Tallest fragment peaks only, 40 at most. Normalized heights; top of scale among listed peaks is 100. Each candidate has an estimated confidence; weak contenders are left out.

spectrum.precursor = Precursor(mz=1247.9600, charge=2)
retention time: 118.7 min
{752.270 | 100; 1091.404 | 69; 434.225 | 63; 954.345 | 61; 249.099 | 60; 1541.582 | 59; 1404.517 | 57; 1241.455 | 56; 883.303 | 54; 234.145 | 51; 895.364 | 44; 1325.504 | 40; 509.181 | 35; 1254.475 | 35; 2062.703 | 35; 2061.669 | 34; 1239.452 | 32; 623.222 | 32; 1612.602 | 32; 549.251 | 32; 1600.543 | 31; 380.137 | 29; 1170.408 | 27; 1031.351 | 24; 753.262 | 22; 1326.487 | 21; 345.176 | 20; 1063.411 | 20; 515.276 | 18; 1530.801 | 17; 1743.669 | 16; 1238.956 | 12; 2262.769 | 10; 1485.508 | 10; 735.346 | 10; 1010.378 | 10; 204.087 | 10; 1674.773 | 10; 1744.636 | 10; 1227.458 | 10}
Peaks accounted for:
- 752.27: b6+
- 1091.40: b9+
- 434.23: y4+
- 954.35: b8+
- 249.10: b2+
- 1541.58: y12+
- 1404.52: y11+
- 1241.46: y10+
- 883.30: b7+
- 234.15: y2+
- 895.36: y7+
- 1325.50: b11+
- 509.18: b4+
- 1254.48: b10+
- 2061.67: b16+
- 1239.45: parent-NH3++
- 623.22: b5+
- 1612.60: y13+
- 549.25: y5+
- 1600.54: b13+
- 380.14: b3+
- 1170.41: y9+
- 1031.35: b16++
- 345.18: y3-H2O+
- 1063.41: a9+
- 1743.67: y14+
- 1238.96: parent-H2O++
- 1485.51: b12+
- 1010.38: y8+
Sequence: [-17.0265]-QHMENEMAHYAC[+57.0215]DC[+57.0215]WDAESK
Certainty: 99%
Competing matches: none
Modifications: cyclisation to pyroglutamate on the N-terminus, carbamidomethylation on C12 and carbamidomethylation on C14; Monoisotopic mass: 2493.9083 Da; Precursor error: -1.1 ppm; Explained intensity: 87%; Backbone bonds with an ion: 15 of 19; From protein: Glycine--tRNA ligase (GARS1, P41250); Observed mass: 2493.905 Da; Order taken from the database: Q1-H2, C14-W15, A17-E18, S19-K20

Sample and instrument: The sample originates from Homo sapiens. The sample: strain: OVISE; material: cultured cells; genotype: ARID1A mutant with tet-inducible wild-type ARID1A; treatment: vehicle (DMSO); time: 96 h; medium: RPMI 1640 with 10% fetal calf serum. The peptides result from digestion with trypsin. Note that fragmentation was by HCD.